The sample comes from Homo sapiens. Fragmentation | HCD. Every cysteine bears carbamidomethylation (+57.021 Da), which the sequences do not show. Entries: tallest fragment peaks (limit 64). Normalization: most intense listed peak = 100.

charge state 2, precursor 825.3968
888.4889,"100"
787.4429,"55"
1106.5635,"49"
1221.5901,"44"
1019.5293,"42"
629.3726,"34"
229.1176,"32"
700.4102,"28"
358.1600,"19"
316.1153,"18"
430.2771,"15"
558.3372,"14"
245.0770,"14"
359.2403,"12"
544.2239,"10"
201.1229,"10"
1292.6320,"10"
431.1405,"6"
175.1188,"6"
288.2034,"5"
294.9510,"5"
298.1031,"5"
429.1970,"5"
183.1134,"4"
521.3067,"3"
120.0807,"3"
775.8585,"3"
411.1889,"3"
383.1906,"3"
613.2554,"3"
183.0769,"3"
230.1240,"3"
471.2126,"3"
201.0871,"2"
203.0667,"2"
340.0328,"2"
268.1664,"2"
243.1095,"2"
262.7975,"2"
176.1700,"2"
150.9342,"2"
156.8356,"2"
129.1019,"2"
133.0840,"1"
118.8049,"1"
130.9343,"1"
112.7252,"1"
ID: LDEADSMTSAAQAALR (confident, 99%)
Modified residues: none
Molecular formula: C66H112N20O27S
Monoisotopic mass: 1648.7726 Da
Error: +3.9 ppm
Matched intensity: 91%
Organism: Homo sapiens
Identified fragments:
888.4889,"100" (y9)
787.4429,"55" (y8)
1106.5635,"49" (y11)
1221.5901,"44" (y12)
1019.5293,"42" (y10)
629.3726,"34" (y6)
229.1176,"32" (b2)
700.4102,"28" (y7)
358.1600,"19" (b3)
316.1153,"18" (internal DEA)
430.2771,"15" (y4)
558.3372,"14" (y5)
245.0770,"14" (internal DE)
359.2403,"12" (y3)
544.2239,"10" (b5)
201.1229,"10" (a2)
1292.6320,"10" (y13)
431.1405,"6" (internal DEAD)
175.1188,"6" (y1)
288.2034,"5" (y2)
294.9510,"5" (none)
298.1031,"5" (internal DEA-18)
429.1970,"5" (b4)
183.1134,"4" (none)
521.3067,"3" (none)
120.0807,"3" (none)
775.8585,"3" (none)
411.1889,"3" (b4-18)
383.1906,"3" (none)
613.2554,"3" (none)
183.0769,"3" (internal EA-18)
230.1240,"3" (none)
471.2126,"3" (none)
201.0871,"2" (internal EA)
203.0667,"2" (internal DS)
340.0328,"2" (none)
268.1664,"2" (none)
243.1095,"2" (none)
262.7975,"2" (none)
176.1700,"2" (none)
150.9342,"2" (none)
156.8356,"2" (none)
129.1019,"2" (none)
133.0840,"1" (none)
118.8049,"1" (none)
130.9343,"1" (none)
112.7252,"1" (none)